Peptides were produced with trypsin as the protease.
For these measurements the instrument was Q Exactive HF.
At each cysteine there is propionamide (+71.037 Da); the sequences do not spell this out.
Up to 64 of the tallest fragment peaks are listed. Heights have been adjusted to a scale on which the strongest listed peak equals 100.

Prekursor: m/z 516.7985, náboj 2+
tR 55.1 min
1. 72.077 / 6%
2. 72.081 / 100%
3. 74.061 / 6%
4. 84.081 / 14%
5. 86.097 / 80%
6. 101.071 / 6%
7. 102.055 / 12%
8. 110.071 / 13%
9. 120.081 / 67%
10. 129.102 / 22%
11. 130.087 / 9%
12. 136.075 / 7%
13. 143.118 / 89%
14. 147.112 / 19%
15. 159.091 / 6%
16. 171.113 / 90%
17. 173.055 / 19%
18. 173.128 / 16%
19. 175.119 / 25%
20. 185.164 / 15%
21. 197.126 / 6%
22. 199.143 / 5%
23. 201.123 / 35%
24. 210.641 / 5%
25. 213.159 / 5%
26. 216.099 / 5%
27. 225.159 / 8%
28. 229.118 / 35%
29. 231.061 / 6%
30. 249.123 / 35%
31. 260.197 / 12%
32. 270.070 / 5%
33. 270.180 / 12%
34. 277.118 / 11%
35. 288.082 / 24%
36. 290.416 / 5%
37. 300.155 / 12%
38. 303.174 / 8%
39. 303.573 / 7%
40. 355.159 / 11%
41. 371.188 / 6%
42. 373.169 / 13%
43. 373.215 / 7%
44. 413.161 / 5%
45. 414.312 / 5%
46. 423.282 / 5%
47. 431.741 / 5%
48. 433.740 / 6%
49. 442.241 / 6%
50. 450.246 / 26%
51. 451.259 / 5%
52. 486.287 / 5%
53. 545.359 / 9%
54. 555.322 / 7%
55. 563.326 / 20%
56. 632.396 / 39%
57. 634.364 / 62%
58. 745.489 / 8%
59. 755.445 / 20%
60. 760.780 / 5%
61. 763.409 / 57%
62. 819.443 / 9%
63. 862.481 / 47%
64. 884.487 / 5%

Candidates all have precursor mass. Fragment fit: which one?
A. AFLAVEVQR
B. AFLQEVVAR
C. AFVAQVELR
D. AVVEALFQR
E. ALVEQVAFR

Chosen: D (AVVEALFQR). Match counts for b and y ions: 2 for A, 1 for B, 1 for C, 10 for D and 1 for E.

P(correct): 90%
Labelled peaks: 72.081 -> imm. V, 86.097 -> imm. L/I, 101.071 -> imm. Q, 102.055 -> imm. E, 120.081 -> imm. F, 143.118 -> a2, 171.113 -> b2, 175.119 -> y1, 199.143 -> int(VV), 201.123 -> int(VE-CO), 229.118 -> int(VE), 270.180 -> b3, 300.155 -> int(VEA), 303.174 -> y2, 431.741 -> y7²⁺, 450.246 -> y3, 563.326 -> y4, 634.364 -> y5, 763.409 -> y6, 862.481 -> y7